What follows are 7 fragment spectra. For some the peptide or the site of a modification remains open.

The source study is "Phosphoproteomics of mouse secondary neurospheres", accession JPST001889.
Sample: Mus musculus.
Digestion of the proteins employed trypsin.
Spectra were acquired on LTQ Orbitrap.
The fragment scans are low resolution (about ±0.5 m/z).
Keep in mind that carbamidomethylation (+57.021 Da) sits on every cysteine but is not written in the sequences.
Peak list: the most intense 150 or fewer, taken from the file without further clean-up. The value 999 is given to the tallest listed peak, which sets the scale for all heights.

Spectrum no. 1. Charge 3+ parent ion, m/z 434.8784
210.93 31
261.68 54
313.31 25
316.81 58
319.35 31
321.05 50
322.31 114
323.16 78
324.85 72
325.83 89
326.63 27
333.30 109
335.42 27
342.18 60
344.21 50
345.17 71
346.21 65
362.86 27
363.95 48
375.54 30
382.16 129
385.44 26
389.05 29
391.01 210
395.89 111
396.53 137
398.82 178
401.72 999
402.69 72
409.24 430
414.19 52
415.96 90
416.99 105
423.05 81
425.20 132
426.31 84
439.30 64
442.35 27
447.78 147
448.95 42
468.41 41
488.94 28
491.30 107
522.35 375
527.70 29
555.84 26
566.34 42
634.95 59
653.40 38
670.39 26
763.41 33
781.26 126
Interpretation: RLS(ph)ESQLSFR 95%
Modified residues: phosphorylation on S3 | Bond coverage: 5 of 9 | Measured neutral mass: 1301.613 Da
Matched peaks:
- 401.72: p-H3PO4 3+
- 409.24: y3
- 522.35: y4
- 398.82: b7-H3PO4 2+
- 447.78: b7 2+
- 382.16: b6-H2O 2+
- 781.26: b6
- 322.31: y2
- 491.30: b8 2+
- 325.83: y5 2+
- 342.18: b6-H3PO4 2+
- 566.34: b4
- 653.40: b5
- 442.35: b8-H3PO4 2+

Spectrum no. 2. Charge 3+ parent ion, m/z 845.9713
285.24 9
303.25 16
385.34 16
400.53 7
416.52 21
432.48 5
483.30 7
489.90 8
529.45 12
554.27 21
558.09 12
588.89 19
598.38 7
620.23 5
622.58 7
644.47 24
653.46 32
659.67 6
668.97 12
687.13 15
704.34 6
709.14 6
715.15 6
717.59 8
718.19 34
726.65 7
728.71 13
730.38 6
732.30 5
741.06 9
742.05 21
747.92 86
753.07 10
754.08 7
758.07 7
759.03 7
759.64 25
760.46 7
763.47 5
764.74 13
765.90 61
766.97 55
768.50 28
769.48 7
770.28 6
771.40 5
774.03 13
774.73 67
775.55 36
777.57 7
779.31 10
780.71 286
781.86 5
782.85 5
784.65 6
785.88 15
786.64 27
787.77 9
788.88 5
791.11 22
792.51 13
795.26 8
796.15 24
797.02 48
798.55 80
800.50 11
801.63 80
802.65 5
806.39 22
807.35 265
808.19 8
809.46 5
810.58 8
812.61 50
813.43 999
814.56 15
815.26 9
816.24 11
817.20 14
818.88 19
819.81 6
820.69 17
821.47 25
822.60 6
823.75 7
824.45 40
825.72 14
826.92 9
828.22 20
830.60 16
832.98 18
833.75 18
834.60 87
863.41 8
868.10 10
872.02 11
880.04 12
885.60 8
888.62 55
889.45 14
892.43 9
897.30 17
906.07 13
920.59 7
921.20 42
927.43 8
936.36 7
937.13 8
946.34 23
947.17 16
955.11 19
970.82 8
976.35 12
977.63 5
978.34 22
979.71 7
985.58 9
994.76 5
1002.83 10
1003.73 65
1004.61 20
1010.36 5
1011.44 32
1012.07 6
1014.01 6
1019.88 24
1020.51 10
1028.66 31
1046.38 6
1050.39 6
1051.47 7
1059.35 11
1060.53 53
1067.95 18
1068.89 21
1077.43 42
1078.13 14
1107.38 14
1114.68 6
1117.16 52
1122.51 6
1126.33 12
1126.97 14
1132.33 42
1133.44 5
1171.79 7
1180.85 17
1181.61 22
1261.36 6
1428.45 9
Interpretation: FHDS(ph)EGDDT(ph)EETEDYRQFR 60% or FHDSEGDDTEET(ph)EDY(ph)RQFR 20% or FHDS(ph)EGDDTEET(ph)EDYRQFR 15%
Measured neutral mass: 2534.892 Da
Matched peaks, assuming the first:
- 813.43: p-H3PO4 3+
- 834.60: y12 2+
- 921.20: y14 2+
- 1077.43: y17-H3PO4 2+
- 1132.33: b18-H3PO4 2+
- 1019.88: y16-H3PO4 2+
- 1181.61: b18 2+
- 1068.89: y16 2+

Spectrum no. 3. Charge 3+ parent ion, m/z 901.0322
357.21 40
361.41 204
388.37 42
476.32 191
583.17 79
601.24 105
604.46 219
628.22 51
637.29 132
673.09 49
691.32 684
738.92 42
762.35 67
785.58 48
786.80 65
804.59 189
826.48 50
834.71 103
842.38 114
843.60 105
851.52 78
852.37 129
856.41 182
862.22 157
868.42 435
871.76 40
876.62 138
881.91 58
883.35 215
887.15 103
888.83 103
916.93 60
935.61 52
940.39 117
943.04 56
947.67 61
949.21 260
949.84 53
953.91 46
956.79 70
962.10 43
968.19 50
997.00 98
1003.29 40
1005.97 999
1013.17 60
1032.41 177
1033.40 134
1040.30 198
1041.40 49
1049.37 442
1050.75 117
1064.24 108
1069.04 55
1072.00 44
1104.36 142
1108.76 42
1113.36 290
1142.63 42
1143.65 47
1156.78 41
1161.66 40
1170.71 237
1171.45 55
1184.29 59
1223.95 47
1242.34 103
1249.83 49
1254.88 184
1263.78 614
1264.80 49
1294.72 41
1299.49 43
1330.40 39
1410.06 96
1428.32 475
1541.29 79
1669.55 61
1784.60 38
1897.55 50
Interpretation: EEENVDS(ph)DDEGELQDLLSQDWR 99%
Modified residues: phosphorylation on S7 | Bond coverage: 16 of 21 | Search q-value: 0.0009 | Measured neutral mass: 2700.075 Da
Matched peaks:
- 1005.97: b17 2+
- 691.32: y5
- 1263.78: b21 2+
- 1428.32: b12
- 1049.37: b18 2+
- 868.42: p-H3PO4 3+
- 1113.36: b9
- 949.21: b16 2+
- 604.46: y4
- 883.35: b7
- 361.41: y2
- 476.32: y3
- 804.59: y6
- 1032.41: y8
- 1104.36: b19-H2O 2+
- 1033.40: y8 13C
- 637.29: y10 2+
- 852.37: y14 2+
- 940.39: b16-H2O 2+
- 1050.75: y17 2+
- 601.24: b5 or b11-H3PO4 2+
- 1242.34: b10
- 997.00: b17-H2O 2+
- 762.35: b13-H2O 2+
- 1669.55: b14
- 826.48: b14-H2O 2+
- 1143.65: y9-NH3
- 1299.49: b11
- 1108.76: y19-H3PO4 2+
- 1142.63: y9-H2O
- 388.37: b3
- 1330.40: b12-H3PO4
- 1784.60: b15

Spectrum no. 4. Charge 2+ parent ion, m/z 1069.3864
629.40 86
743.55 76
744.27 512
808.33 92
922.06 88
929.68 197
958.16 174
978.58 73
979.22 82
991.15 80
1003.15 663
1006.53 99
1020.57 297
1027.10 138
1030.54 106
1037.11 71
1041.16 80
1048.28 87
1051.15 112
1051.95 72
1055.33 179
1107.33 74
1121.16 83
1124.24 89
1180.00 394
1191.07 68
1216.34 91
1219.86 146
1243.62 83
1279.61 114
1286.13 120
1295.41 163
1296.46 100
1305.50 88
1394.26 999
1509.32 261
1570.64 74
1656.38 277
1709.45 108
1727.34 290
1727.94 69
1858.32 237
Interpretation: Y(ph)FAESDEEEDVDFAMFN 70% or YFAES(ph)DEEEDVDFAMFN 25%
Measured neutral mass: 2136.758 Da
Matched peaks, assuming the first:
- 1394.26: b11
- 744.27: y6
- 1180.00: b9
- 1727.34: b14
- 1656.38: b13
- 1509.32: b12
- 1858.32: b15
- 958.16: y8
- 1295.41: b10
- 1051.15: b8
- 1709.45: b14-H2O
- 1296.46: b10 13C
- 1216.34: y10
- 922.06: b7
- 629.40: y5

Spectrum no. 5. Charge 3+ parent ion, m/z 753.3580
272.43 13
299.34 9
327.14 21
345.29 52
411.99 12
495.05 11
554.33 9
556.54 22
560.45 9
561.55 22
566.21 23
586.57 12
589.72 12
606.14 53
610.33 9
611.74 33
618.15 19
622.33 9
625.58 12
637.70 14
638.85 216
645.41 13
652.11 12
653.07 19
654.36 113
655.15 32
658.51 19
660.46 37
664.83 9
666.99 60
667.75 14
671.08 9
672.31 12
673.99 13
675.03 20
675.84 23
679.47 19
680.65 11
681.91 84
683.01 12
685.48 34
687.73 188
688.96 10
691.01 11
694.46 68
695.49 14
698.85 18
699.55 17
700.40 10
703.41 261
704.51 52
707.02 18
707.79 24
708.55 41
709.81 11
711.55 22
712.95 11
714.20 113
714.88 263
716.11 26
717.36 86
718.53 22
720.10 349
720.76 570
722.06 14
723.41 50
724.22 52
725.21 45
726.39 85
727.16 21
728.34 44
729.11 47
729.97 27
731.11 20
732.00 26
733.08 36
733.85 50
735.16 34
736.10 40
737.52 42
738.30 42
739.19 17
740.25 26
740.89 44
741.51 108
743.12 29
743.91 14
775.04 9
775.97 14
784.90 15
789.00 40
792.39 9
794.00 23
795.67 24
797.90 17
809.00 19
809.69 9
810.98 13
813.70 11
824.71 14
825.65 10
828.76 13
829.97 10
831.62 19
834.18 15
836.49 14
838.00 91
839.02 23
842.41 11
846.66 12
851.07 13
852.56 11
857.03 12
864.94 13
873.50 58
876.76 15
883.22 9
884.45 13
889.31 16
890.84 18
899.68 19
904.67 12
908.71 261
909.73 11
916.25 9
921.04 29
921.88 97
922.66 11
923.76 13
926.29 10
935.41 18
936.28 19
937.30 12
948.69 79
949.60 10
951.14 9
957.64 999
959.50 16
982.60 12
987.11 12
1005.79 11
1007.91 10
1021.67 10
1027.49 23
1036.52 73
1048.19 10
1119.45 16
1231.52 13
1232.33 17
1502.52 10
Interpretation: GEGTPAAGDGLGRPLGPT(ph)PSQSR 40% or GEGTPAAGDGLGRPLGPTPSQS(ph)R 30% or GEGTPAAGDGLGRPLGPTPS(ph)QSR 25%
Measured neutral mass: 2257.052 Da
Matched peaks, assuming the first:
- 957.64: y19 2+
- 720.76: p-H3PO4 3+
- 908.71: y19-H3PO4 2+ or y18 2+
- 838.00: y16 2+
- 1036.52: y21 2+
- 873.50: y17 2+
- 345.29: b4
- 723.41: y13 2+
- 789.00: y16-H3PO4 2+
- 794.00: b18-H3PO4 2+
- 566.21: b7-H2O
- 327.14: b4-H2O

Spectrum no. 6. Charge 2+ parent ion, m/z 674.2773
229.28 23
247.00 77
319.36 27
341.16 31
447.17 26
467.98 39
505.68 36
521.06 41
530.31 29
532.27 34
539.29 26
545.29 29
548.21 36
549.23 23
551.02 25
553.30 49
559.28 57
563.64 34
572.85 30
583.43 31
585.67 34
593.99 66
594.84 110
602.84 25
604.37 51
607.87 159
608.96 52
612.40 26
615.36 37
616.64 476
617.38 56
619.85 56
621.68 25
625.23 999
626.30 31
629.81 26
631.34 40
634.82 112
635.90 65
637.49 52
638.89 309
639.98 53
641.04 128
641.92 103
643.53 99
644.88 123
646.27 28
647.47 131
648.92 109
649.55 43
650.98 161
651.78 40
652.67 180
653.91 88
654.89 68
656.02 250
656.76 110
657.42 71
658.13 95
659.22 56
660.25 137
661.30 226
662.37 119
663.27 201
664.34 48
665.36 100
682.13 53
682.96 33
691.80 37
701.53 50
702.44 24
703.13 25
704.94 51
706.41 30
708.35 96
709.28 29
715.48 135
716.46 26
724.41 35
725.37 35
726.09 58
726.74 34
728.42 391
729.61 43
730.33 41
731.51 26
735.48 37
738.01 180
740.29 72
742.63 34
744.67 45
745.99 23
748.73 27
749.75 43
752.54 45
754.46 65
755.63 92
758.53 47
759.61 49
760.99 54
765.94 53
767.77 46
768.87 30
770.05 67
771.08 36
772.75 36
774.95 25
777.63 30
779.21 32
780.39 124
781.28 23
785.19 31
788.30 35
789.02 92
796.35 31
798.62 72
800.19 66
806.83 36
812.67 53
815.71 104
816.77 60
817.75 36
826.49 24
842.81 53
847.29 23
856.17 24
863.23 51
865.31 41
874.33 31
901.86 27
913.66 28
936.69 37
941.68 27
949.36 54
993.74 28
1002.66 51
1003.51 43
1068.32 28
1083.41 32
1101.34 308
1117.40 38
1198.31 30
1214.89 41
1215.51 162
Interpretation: TPFTTSGS(ph)LENN 85% or TPFTTS(ph)GSLENN 10%
Modified residues: phosphorylation on S8 | Bond coverage: 5 of 11 | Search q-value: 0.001 | Measured neutral mass: 1346.540 Da
Matched peaks, assuming the first:
- 625.23: p-H3PO4 2+
- 1101.34: b10
- 656.02: y5
- 1215.51: b11
- 665.36: p-H2O 2+
- 247.00: y2
- 800.19: y7
- 1117.40: b11-H3PO4
- 548.21: b5
- 1083.41: b10-H2O
- 874.33: b9-H3PO4
- 1198.31: b11-NH3
- 447.17: b4

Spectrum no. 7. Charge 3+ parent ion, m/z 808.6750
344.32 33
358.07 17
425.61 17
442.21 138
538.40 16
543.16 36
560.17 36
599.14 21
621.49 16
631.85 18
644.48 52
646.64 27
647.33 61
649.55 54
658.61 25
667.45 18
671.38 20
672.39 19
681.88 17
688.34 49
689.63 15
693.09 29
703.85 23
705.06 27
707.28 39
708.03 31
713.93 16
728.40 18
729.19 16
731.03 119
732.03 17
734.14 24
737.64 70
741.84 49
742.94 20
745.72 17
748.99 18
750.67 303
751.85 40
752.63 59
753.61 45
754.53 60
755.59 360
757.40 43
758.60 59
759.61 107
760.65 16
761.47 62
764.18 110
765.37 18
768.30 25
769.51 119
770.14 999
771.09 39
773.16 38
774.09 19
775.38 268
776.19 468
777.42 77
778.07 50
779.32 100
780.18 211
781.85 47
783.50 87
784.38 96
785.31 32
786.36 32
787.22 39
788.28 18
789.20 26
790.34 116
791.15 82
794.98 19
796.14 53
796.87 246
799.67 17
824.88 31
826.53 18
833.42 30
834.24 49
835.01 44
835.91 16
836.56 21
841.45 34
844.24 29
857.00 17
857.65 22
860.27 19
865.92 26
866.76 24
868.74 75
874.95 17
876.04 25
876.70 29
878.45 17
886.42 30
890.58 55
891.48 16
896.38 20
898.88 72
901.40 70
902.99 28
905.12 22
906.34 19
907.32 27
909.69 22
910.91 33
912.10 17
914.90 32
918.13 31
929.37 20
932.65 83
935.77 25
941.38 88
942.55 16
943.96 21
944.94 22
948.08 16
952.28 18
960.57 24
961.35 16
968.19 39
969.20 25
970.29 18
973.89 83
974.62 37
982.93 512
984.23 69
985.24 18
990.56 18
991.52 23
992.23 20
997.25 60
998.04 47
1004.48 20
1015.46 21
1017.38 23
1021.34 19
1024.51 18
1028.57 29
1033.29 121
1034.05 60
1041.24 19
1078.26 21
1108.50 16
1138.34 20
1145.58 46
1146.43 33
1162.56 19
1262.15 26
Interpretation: WCNVQSTQEEFEELTTS(ph)QK 80% or WCNVQSTQEEFEELTT(ph)SQK 10%
Measured neutral mass: 2423.003 Da
Matched peaks, assuming the first:
- 770.14: b12 2+
- 982.93: y16 2+ or b16-H2O 2+
- 776.19: p-H3PO4 3+
- 775.38: b6
- 442.21: y3
- 941.38: b15 2+
- 932.65: b15-H2O 2+ or y15 2+
- 973.89: y16-NH3 2+ or y16-H2O 2+
- 688.34: b5
- 560.17: b4
- 886.42: y7
- 1015.46: y8